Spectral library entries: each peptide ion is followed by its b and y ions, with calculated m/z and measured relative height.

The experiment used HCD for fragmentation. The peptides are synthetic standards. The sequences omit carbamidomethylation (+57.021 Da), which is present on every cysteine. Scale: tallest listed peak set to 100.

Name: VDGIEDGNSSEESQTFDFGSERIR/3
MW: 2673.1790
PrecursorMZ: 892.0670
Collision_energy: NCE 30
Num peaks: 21
175.119 8 y1
215.103 20 b2
272.124 66 b3
288.203 3 y2
385.208 7 b4
432.738 9 y7^2
563.786 4 y9^2
614.309 4 y10^2
721.855 16 y12^2
786.376 12 y13^2
850.897 9 y14^2
864.469 36 y7
894.413 22 y15^2
937.929 23 y16^2
994.951 16 y17^2
1023.462 74 y18^2
1080.975 54 y19^2
1145.496 100 y20^2
1202.038 5 y21^2
1230.549 20 y22^2
1288.063 11 y23^2

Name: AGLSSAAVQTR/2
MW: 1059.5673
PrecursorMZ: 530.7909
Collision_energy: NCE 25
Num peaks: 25
129.066 2 b2
175.119 3 y1
242.150 31 b3
276.167 11 y2
287.669 1 y5^2
323.188 1 y6^2
329.182 25 b4
366.704 2 y7^2
404.225 26 y3
410.220 9 y8^2
416.214 10 b5
466.762 14 y9^2
487.251 11 b6
495.272 4 y10^2
503.294 37 y4
558.288 8 b7
574.331 66 y5
645.368 57 y6
657.357 6 b8
732.400 77 y7
785.415 2 b9
819.432 100 y8
886.463 1 b10
932.516 2 y9
989.537 2 y10

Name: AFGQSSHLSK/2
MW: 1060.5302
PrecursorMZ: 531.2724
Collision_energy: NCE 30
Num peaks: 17
147.113 18 y1
219.113 34 b2
234.145 20 y2
276.134 7 b3
347.229 8 y3
404.193 2 b4
422.220 21 y8^2
484.288 10 y4
495.754 34 y9^2
571.320 12 y5
658.352 35 y6
715.316 7 b7
786.410 6 y7
828.400 7 b8
843.432 100 y8
915.432 4 b9
990.500 2 y9